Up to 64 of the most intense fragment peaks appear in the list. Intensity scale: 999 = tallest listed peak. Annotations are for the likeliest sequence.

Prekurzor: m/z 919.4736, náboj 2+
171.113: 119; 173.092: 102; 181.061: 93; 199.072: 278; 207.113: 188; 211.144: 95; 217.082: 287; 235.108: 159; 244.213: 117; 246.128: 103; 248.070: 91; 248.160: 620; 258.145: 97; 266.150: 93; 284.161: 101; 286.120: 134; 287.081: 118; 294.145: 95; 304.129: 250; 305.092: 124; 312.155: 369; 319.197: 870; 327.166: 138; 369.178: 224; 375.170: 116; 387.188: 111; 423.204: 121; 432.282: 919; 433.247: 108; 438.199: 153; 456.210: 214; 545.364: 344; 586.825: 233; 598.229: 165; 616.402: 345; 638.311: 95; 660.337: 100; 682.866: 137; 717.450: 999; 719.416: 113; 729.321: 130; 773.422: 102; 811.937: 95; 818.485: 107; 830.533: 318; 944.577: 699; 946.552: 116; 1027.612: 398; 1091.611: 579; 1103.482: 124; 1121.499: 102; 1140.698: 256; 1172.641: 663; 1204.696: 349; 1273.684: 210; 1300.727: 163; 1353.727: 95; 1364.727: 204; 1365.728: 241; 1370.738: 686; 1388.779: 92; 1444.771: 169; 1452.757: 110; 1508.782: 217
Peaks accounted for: {"y_2": 248.160, "y_3": 319.197, "y_4": 432.282, "y_5": 545.364, "y_6": 616.402, "y_7": 717.450, "y_8": 830.533, "y_9": 944.577, "y_10": 1091.611, "y_11": 1204.696, "y_12": 1364.727, "y_12^2+": 682.866, "y_14": 1508.782, "b_2": 217.082, "b_4": 387.188, "b_10": 1121.499, "y_10-CH4SO": 1027.612, "y_11-CH4SO": 1140.698, "y_12-CH4SO": 1300.727, "b_2-H2O": 199.072, "b_3-H2O": 312.155, "b_4-H2O": 369.178, "b_5-H2O": 456.210, "b_7-H2O": 729.321, "b_10-H2O": 1103.482, "LG internal": 171.113, "TA internal": 173.092, "SC[+57.0215] internal": 248.070, "SLG internal": 258.145, "GSC[+57.0215]-H2O internal": 287.081, "GSC[+57.0215] internal": 305.092, "LM[+15.9949]N internal": 375.170, "y_12 M+1": 1365.728}
Hits:
* ESLGSC[+57.0215]LM[+15.9949]NITAILATK | confident, 99%
Modifications: carbamidomethylation on C6 and oxidation on M8 | Precursor mass error: +0.1 ppm | Bond coverage: 14 of 16 | Source protein: Putative transcription enhancer protein (EHI_140650, C4M3N7) | Organism: Entamoeba histolytica

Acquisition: In terms of species, the sample is from Entamoeba histolytica HM-1:IMSS. Sample conditions: strain: HM-1:IMSS; material: trophozoites; genotype: HA-EhRacM overexpression; treatment: DSP crosslinking; medium: BIS medium; extract: anti-HA co-immunoprecipitation eluate. Enzyme: trypsin. The instrument was Orbitrap Fusion Lumos.